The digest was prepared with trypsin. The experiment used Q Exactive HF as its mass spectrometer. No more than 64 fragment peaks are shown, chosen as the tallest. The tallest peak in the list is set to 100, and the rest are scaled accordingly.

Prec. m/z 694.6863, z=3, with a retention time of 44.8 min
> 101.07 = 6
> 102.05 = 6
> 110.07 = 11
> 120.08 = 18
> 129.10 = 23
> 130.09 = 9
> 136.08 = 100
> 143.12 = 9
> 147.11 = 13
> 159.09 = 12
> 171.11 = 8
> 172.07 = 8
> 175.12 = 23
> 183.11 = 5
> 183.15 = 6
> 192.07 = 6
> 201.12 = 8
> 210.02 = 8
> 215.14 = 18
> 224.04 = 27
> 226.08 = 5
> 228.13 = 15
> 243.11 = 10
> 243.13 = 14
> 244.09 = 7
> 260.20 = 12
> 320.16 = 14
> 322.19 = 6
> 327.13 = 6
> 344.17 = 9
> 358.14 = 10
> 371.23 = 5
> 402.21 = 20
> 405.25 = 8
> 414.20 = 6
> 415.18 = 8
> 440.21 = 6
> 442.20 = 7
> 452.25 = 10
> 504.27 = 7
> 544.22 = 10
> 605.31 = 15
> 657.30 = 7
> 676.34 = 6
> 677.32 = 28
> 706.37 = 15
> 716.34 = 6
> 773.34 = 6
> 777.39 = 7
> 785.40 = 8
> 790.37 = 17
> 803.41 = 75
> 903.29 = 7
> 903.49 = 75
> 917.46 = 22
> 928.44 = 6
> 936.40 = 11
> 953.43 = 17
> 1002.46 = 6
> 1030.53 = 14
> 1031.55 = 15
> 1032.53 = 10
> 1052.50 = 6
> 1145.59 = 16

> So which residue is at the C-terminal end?
K, lysine.

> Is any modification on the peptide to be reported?
None to report.

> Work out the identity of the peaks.
imm Q (101.07); imm E (102.05); a2 (129.10); y1-NH3 (130.09); imm Y (136.08); y1 (147.11); int IN (228.13); int DQ (244.09); y2 (260.20); b3 (320.16); int NDQ (358.14); y3-H2O (371.23); y7++ (402.21); int PTTD (415.18); y4 (504.27); int PTTDE (544.22); y5 (605.31); int PTTDEL (657.30); y6 (706.37); b7-NH3 (773.34); y7-H2O (785.40); b7 (790.37); y7 (803.41); y8 (917.46); b8-NH3 (936.40); b8 (953.43); y9 (1030.53); b9 (1052.50)

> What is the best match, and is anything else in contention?
VGYINDQYVLNPTTDELK
Match confidence: very high
Probably co-isolated: LENGAPLELEFR, 2+, precursor 694.36. Ions: y1 (175.12); b2 (243.13); y2 (322.19); b4 (414.20); y7 (903.49); y9 (1031.55); y10 (1145.59)